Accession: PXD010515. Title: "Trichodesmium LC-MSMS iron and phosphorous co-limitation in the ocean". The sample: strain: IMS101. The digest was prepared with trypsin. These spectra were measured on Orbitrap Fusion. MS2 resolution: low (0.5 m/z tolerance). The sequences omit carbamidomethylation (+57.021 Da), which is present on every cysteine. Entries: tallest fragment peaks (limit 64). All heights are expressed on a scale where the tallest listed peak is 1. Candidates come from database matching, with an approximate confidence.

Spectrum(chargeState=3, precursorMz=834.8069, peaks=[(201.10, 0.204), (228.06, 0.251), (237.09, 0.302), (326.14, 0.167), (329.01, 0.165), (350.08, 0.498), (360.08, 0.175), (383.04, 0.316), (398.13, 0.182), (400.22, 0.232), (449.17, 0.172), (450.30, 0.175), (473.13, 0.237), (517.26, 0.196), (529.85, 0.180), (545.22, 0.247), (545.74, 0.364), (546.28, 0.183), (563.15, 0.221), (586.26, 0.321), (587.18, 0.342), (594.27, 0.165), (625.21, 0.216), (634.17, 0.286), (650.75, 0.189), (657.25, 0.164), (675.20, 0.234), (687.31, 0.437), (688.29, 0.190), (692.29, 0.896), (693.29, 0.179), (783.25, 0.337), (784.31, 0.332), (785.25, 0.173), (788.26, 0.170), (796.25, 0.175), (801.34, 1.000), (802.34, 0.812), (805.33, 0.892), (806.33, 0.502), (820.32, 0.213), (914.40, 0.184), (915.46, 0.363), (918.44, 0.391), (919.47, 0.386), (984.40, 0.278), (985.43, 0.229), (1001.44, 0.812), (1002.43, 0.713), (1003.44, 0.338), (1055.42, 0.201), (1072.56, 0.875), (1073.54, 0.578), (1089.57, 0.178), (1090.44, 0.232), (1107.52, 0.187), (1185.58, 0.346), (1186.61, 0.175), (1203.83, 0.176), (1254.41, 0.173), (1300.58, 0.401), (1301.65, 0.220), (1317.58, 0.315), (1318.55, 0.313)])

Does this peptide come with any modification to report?
Modifications to report: none.

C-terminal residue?
Arginine, R.

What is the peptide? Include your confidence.
VHLVNELINGLDLASINTLINAR
Probability correct: 0.99

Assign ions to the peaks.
{"y_2-H2O": 228.06, "b_2 or y_4 2+": 237.09, "b_3": 350.08, "y_3": 360.08, "b_4": 449.17, "y_4": 473.13, "b_10 2+": 545.74, "b_5": 563.15, "y_5": 586.26, "b_6-NH3": 675.20, "y_6": 687.31, "y_6 isotope": 688.29, "b_6": 692.29, "b_6 isotope": 693.29, "b_7-NH3": 788.26, "y_7": 801.34, "b_7": 805.33, "b_7 isotope": 806.33, "y_8": 914.40, "b_8": 918.44, "y_9-NH3": 984.40, "y_9": 1001.44, "y_10-NH3": 1055.42, "y_10": 1072.56, "y_10 isotope": 1073.54, "b_10": 1089.57, "y_11": 1185.58, "y_11 isotope": 1186.61, "y_12": 1300.58, "y_12 isotope": 1301.65, "b_12": 1317.58, "b_12 isotope": 1318.55}

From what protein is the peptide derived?
ABC-1 (Tery_3296, Q10ZC0), residues 548 to 570.

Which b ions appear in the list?
b3, b4, b5, b6, b7, b8, b10 and b12.

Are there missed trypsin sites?
No missed sites.